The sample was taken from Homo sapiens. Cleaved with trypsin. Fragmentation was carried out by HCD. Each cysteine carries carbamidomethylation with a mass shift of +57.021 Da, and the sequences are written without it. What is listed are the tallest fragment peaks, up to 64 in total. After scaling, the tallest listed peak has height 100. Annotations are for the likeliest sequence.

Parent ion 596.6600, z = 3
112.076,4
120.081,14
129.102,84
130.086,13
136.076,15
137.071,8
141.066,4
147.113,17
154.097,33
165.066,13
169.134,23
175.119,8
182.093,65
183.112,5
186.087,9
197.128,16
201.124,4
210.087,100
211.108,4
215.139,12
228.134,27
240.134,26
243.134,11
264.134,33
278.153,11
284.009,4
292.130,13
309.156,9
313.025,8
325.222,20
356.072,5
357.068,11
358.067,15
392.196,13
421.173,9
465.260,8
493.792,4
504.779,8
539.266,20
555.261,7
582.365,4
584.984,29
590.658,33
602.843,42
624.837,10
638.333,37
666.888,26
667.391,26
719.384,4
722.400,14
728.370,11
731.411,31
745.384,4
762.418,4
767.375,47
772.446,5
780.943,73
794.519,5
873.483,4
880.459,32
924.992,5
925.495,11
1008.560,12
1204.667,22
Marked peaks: [(147.11, "y1"), (278.15, "y2"), (392.20, "y3"), (539.27, "y4"), (638.33, "y5"), (767.38, "y6"), (880.46, "y7"), (1008.56, "y8"), (504.78, "y8^2+"), (1204.67, "y10"), (602.84, "y10^2+"), (666.89, "y11^2+"), (731.41, "y12^2+"), (780.94, "y13^2+"), (129.10, "y1-H2O"), (130.09, "y1-NH3"), (722.40, "y12-H2O^2+"), (210.09, "b2-H2O"), (309.16, "b3-H2O"), (762.42, "b7-H2O"), (590.66, "prec-H2O^3+"), (169.13, "internal-PV-CO"), (197.13, "internal-PV"), (215.14, "internal-LE-CO"), (243.13, "internal-LE"), (325.22, "internal-KPV"), (120.08, "Imm-F"), (667.39, "y11^2+ isotope")]
Possible peptides:
1. (ac)-ANVEKPVKLEVFNMK, probability 0.99
Calculated monoisotopic mass: 1786.9651 Da | Error: -3.9 ppm | Explained intensity: 64% | Backbone bonds with an ion: 12 of 14 | Protein match: Golgi reassembly-stacking protein 1 (GORASP1, Q9BQQ3) | Measured neutral mass: 1786.958 Da